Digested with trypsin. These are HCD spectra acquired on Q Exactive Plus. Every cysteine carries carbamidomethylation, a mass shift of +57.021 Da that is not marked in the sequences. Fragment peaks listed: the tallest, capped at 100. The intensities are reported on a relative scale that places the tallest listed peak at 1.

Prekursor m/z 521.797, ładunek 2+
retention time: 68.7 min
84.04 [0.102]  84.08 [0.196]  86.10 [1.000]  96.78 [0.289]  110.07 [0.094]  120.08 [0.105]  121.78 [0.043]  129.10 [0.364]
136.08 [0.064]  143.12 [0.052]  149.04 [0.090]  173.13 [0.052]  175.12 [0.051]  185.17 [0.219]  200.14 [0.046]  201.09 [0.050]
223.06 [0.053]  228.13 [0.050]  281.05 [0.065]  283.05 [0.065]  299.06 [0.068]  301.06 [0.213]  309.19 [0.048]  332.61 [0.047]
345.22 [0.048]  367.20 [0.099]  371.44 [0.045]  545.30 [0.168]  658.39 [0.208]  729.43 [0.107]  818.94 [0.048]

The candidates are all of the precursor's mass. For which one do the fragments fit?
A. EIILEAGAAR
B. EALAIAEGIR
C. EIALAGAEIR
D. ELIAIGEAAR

Which one? B, EALAIAEGIR.

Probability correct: 0.99
Annotated peaks: 175.12 y1; 345.22 y3; 545.30 y5; 658.39 y6; 729.43 y7; 201.09 b2; 367.20 b4-H2O; 84.04 immonium E-H2O; 86.10 immonium L/I